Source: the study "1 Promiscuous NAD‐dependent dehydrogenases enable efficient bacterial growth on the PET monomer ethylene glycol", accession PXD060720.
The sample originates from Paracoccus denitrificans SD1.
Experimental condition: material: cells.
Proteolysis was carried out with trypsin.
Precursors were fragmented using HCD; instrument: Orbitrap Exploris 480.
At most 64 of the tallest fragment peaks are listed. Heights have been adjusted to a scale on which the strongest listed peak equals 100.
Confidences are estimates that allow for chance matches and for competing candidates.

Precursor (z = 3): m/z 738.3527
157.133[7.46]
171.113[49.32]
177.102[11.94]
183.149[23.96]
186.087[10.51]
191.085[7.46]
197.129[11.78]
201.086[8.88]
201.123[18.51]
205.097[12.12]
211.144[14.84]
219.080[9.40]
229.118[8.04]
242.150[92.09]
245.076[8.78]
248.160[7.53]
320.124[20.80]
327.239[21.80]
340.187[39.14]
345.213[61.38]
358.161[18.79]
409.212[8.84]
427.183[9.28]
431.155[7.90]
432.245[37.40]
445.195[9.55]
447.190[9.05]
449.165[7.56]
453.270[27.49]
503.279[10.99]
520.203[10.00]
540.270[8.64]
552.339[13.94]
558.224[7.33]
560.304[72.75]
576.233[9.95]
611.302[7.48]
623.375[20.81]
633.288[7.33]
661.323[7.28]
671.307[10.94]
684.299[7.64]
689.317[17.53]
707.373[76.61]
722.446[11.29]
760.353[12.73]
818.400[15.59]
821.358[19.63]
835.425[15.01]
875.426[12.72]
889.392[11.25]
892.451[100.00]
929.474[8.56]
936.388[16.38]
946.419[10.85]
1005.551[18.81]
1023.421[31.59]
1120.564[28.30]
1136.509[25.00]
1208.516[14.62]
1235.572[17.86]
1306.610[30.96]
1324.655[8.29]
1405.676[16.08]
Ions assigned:
ion	m/z
internal LG	171.113
internal GF-CO	177.102
internal GQ	186.087
a2+	191.085
internal AE	201.086
internal SL	201.123
internal GF	205.097
b2+	219.080
internal LD	229.118
internal DE	245.076
y2+	248.160
internal GFD	320.124
y3+	345.213
internal LDE	358.161
y8-H2O++	409.212
y4+	432.245
internal SLDE	445.195
b4+	447.190
internal EGFD	449.165
y5+	503.279
b5-H2O+	558.224
y6+	560.304
b5+	576.233
a6+	661.323
b6-H2O+	671.307
b6+	689.317
y7+	707.373
b7+	760.353
y8-NH3+	818.400
y8+	835.425
y9-NH3+	875.426
b8+	889.392
y9+	892.451
b9+	946.419
y11+	1120.564
b11+	1208.516
y13+	1324.655
Top candidate: MSLDELAEGFDLGQFGASPTK
Confidence: 0.99
Alternative assignments: n/a
PTMs: none
Chemical formula: C97H149N23O34S
Precursor mass error: +0.2 ppm
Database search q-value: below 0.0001
Protein match: Glutamate--tRNA ligase 1 (gltX1, A1B0F1)
Protein positions: 279-299
Measured neutral mass: 2212.036 Da